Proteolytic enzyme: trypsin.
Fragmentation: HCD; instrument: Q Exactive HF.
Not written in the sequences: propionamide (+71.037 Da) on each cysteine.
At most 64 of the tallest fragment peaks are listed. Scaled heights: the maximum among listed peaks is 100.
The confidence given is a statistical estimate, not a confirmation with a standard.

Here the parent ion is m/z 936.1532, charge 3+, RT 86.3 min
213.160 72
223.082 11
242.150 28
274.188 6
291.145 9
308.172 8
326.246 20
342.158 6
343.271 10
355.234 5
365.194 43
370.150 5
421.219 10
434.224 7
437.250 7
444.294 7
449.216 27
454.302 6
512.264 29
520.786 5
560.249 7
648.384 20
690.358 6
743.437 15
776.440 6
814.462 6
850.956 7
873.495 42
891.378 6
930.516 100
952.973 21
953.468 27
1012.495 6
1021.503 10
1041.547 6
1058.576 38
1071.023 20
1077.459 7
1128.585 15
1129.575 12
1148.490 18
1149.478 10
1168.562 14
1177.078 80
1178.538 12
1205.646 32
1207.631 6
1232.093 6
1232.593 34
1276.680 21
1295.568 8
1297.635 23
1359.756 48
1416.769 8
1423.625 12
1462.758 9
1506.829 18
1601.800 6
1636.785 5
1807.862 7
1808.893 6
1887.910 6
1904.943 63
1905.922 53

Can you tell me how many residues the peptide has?
25 residues in total.

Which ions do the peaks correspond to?
b2 213.16
int LQ 242.15
y2 274.19
b3 326.25
int ILQ 355.23
y8++ 437.25
y4 444.29
int PDVH 449.22
b4 454.30
y6 648.38
y7 776.44
y8 873.50
y9 930.52
y17++ 952.97
y17++ iso1 953.47
y18++ 1021.50
y10-NH3 1041.55
y10 1058.58
y19++ 1071.02
y21-NH3++ 1168.56
y21++ 1177.08
y11 1205.65
y22-H2O++ 1232.09
y22-NH3++ 1232.59
y12 1276.68
y23++ 1297.64
y13 1462.76
b14 1601.80
y14 1636.79
y16 1807.86
y17-NH3 1887.91
y17 1904.94

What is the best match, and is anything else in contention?
VILQPDVHPGNCWAFQGPQGFAVVR [confident]

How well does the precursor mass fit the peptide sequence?
The expected m/z is 936.1464, making the error +7.3 ppm.

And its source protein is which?
SUN domain-containing protein 2 (SUN2, Q9UH99), residues 590 to 614.

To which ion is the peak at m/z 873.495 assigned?
The peak at m/z 873.495 belongs to y8, i.e. the last 8 residues (PQGFAVVR), charge 1+.

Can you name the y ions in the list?
y2, y4, y6, y7, y8, y9, y10, y11, y12, y13, y14, y16, y17, y18, y19, y21 and y23.